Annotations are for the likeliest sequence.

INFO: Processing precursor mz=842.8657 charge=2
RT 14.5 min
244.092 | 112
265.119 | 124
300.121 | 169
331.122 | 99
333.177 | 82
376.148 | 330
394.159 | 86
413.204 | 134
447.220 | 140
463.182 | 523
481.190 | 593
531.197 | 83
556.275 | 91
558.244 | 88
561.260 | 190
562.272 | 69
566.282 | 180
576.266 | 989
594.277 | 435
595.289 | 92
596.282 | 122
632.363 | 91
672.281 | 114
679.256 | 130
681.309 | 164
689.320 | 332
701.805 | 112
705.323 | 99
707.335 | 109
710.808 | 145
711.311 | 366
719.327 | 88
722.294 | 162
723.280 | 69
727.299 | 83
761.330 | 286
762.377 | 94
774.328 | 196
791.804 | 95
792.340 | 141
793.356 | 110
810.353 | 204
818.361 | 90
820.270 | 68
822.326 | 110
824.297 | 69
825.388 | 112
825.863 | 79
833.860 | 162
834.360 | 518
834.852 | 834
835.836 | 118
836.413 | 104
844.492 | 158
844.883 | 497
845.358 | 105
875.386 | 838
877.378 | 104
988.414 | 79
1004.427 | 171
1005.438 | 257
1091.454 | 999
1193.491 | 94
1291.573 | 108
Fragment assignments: 333.177 [y3 +DAK], 447.220 [y4 +N], 561.260 [y5 +N], 689.320 [y6 +Q], 818.361 [y7 +E], 875.386 [y8 +G], 1004.427 [y9 +E], 1091.454 [y10 +S], 1291.573 [y12 +SI], 710.808 [y13++ +E], 761.330 [y14++ +T], 265.119 [b2 +YT], 394.159 [b3 +E], 481.190 [b4 +S], 594.277 [b5 +I], 681.309 [b6 +S], 810.353 [b7 +E], 701.805 [y13-H2O++], 376.148 [b3-H2O], 463.182 [b4-H2O], 576.266 [b5-H2O], 792.340 [b7-H2O], 566.282 [a5], 833.860 [precursor-H2O++], 834.360 [precursor-NH3++]
Best hit: YTESISEGEQNNDAK
Match probability: 99%
Calculated monoisotopic mass: 1683.7224 Da
Precursor error: -3.3 ppm
Backbone bonds with an ion: 12 of 14
Measured neutral mass: 1683.717 Da

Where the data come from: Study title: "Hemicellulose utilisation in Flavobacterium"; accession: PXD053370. Species: Flavobacterium sp. F52. Experimental condition: strain: DSM2064 (UW101); material: whole cells; medium: minimal A medium with xyloglucan. Peptides were produced with trypsin as the protease. Measured on Orbitrap Fusion.